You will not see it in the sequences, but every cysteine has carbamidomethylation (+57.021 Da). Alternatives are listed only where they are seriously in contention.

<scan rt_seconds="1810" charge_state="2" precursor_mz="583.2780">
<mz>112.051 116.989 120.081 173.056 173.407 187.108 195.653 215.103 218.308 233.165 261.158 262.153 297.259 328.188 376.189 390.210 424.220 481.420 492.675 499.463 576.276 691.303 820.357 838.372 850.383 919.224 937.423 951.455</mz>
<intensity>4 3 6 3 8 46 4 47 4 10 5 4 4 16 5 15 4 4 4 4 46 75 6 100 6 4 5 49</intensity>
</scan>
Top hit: DVLFDGEGASR
Posterior probability: 99%
Lower-ranked matches: nothing close
Elemental formula: C49H76N14O19; Calculated mass: 1164.5411 Da; Precursor error: +0.3 ppm; Bonds covered: 6 of 10; Peptide ends: one end was not made by the enzyme; Residues whose order the peaks leave open: D1-V2, G6-E7, G8-A9, S10-R11
Fragment assignments:
120.081,imm(F)
173.056,internal-DG
187.108,a2
215.103,b2
233.165,internal-LF-CO
261.158,internal-LF
262.153,y2
328.188,b3
376.189,internal-LFD
390.210,y4
576.276,y6
691.303,y7
820.357,y8-H2O
838.372,y8
951.455,y9

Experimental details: The sample was obtained from Ferrimicrobium acidiphilum DSM 19497. Recorded for this sample: strain: DSM 19497; material: cells. The proteins underwent trypsin digestion. Instrument = Orbitrap Fusion; fragmentation = HCD.